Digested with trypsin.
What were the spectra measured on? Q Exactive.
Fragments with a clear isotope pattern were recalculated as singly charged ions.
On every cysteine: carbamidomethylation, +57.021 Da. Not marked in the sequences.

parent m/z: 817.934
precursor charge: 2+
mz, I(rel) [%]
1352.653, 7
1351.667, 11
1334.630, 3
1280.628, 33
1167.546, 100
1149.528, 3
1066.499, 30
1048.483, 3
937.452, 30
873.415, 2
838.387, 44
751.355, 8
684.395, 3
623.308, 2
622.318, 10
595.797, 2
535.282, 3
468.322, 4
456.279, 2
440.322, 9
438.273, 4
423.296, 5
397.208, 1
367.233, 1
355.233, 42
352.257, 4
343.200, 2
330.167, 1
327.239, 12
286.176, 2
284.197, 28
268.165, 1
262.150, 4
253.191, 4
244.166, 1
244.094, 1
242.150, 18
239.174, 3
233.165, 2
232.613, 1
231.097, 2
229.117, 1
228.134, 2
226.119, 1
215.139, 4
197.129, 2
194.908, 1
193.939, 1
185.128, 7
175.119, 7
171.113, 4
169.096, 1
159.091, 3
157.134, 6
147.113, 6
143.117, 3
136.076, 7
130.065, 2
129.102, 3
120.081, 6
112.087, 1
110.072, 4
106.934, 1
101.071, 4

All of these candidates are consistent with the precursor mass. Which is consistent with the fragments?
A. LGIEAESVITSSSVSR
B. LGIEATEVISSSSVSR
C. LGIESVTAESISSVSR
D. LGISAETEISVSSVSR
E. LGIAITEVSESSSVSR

E, which is LGIAITEVSESSSVSR. Matched b and y ions: 7 for A, 7 for B, 6 for C, 6 for D and 15 for E.

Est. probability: 0.99
Interpreted peaks: 175.119 [y1]; 262.150 [y2]; 535.282 [y5]; 622.318 [y6]; 751.355 [y7]; 838.387 [y8]; 937.452 [y9]; 1066.499 [y10]; 1167.546 [y11]; 1280.628 [y12]; 1351.667 [y13]; 171.113 [b2]; 284.197 [b3]; 355.233 [b4]; 468.322 [b5]; 1048.483 [y10-H2O]; 1149.528 [y11-H2O]; 1334.630 [y13-NH3]; 143.117 [a2]; 327.239 [a4]; 440.322 [a5]; 157.134 [internal IA-CO]; 185.128 [internal IA]; 197.129 [internal IT-H2O]; 215.139 [internal IT]; 229.117 [internal EV]; 231.097 [internal TE]; 242.150 [internal GIA]; 268.165 [internal AIT-H2O]; 286.176 [internal AIT]; 330.167 [internal TEV]; 112.087 [imm R-NH3]